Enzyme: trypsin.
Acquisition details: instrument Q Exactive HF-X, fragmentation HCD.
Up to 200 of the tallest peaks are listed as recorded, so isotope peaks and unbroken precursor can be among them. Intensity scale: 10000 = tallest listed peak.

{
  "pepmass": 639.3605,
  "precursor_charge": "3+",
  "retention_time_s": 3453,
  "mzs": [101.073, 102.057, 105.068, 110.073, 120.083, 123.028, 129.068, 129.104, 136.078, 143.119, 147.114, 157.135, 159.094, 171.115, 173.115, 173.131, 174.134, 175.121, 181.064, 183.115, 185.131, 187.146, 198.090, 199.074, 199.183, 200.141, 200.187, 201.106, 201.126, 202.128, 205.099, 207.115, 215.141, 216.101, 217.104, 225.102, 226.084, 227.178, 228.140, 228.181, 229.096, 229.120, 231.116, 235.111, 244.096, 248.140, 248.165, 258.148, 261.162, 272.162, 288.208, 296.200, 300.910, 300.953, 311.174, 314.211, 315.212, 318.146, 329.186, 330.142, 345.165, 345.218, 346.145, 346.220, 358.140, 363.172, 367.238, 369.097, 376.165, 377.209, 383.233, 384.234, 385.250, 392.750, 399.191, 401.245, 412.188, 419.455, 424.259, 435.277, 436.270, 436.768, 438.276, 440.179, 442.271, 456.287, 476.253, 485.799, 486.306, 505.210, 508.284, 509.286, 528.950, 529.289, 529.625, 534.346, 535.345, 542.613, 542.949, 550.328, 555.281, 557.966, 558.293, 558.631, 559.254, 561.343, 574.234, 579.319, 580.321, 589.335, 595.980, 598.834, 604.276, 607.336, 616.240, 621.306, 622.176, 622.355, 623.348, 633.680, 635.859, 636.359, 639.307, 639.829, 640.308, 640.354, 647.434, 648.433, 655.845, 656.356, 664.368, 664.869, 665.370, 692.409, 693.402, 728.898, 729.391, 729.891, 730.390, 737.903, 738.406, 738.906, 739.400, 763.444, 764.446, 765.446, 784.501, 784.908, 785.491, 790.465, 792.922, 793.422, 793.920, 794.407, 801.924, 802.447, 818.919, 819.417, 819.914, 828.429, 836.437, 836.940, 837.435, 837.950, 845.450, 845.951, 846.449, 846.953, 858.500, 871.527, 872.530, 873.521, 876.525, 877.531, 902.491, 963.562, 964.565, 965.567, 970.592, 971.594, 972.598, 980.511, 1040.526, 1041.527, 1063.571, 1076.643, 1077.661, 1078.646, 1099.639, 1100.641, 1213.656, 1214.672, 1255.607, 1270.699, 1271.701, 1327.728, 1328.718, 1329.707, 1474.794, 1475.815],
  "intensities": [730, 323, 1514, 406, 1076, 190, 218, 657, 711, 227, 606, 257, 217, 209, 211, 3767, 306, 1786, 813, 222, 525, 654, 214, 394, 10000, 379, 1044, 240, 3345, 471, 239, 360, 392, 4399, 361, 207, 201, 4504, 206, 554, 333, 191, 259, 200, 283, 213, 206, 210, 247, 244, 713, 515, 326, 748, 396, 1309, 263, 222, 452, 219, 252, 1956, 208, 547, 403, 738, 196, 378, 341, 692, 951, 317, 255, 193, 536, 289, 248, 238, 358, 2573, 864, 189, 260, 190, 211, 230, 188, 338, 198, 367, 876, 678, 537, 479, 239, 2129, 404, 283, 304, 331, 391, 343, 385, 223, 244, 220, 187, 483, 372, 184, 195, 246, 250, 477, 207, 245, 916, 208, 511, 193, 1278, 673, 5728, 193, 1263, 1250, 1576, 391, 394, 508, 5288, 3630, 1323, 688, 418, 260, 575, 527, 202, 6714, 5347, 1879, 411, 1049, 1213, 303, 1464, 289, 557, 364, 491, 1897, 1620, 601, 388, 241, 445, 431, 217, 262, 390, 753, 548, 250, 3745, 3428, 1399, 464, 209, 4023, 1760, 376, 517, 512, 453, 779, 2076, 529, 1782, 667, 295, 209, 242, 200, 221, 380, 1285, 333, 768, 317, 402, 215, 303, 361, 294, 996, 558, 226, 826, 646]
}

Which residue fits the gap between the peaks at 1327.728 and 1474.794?
The gap comes to 147.066. The residue that fits is phenylalanine (F), residue mass 147.068.

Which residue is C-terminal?
Residue: arginine (R).

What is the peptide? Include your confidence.
LLSQFGGNEVSHLVFLR
Probability correct: 99%

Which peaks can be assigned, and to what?
199.183 [a2]; 737.903 [y13(2+)]; 738.406 [y13(2+) M+1]; 664.368 [y12(2+)]; 227.178 [b2]; 216.101 [internal SQ]; 871.527 [y7]; 845.450 [y15(2+)]; 664.869 [y12(2+) M+1]; 845.951 [y15(2+) M+1]; 435.277 [y3]; 534.346 [y4]; 793.422 [y14-17(2+)]; 738.906 [y13(2+) M+2]; 175.121 [y1]; 970.592 [y8]; 872.530 [y7 M+1]; 793.920 [y14-17(2+) M+1]; 647.434 [y5]; 846.449 [y15(2+) M+2]; 665.370 [y12(2+) M+2]; 314.211 [b3]; 635.859 [y11(2+)]; 120.083 [imm. F]; 200.187 [a2 M+1]; 1327.728 [y12]; 436.270 [y7(2+)]; 1474.794 [y13]; 1099.639 [y9]; 836.940 [y15-17(2+)]; 363.172 [internal SQF]; 101.073 [imm. Q]; 288.208 [y2]; 636.359 [y11(2+) M+1]; 971.594 [y8 M+1]; 729.391 [y13-17(2+)]; 228.181 [b2 M+1]; 837.435 [y15-17(2+) M+1]; 729.891 [y13-17(2+) M+1]; 296.200 [b3-18]; 792.922 [y14-18(2+)]; 846.953 [y15(2+) M+3]; 329.186 [internal LSQ]; 110.073 [imm. H]; 535.345 [y4 M+1]; 358.140 [internal GGNE]; 311.174 [internal LSQ-18]; 648.433 [y5 M+1]; 836.437 [y15-18(2+)]; 1270.699 [y11]; 217.104 [internal SQ M+1]; 424.259 [b4-18]; 376.165 [internal FGGN]; 485.799 [y8(2+)]; 229.096 [internal GGN]; 550.328 [y9(2+)]; 102.057 [imm. E]; 1100.641 [y9 M+1]; 972.598 [y8 M+2]; 1271.701 [y11 M+1]; 244.096 [internal NE]; 315.212 [b3 M+1]; 728.898 [y13-18(2+)]; 261.162 [internal FL]; 598.834 [y10-17(2+)]; 205.099 [internal FG]; 198.090 [internal SQ-18]; 442.271 [b4]; 225.102 [internal SH]; 730.390 [y13-17(2+) M+2]; 226.084 [internal NE-18]; 486.306 [y8(2+) M+1]; 392.750 [y6(2+)]; 633.680 [parent-17(3+)]; 229.120 [internal EV]; 436.768 [y7(2+) M+1]; 476.253 [internal LSQF]
Further peaks fit a co-eluting peptide: SIISIALAYPTK, charge 2, m/z 638.89; its peaks: 147.114 [y1]; 201.126 [b2]; 248.165 [y2]; 345.218 [y3]; 401.245 [b4]; 508.284 [y4]; 579.319 [y5]; 692.409 [y6]; 763.444 [y7]; 876.525 [y8]; 963.562 [y9]; 1076.643 [y10]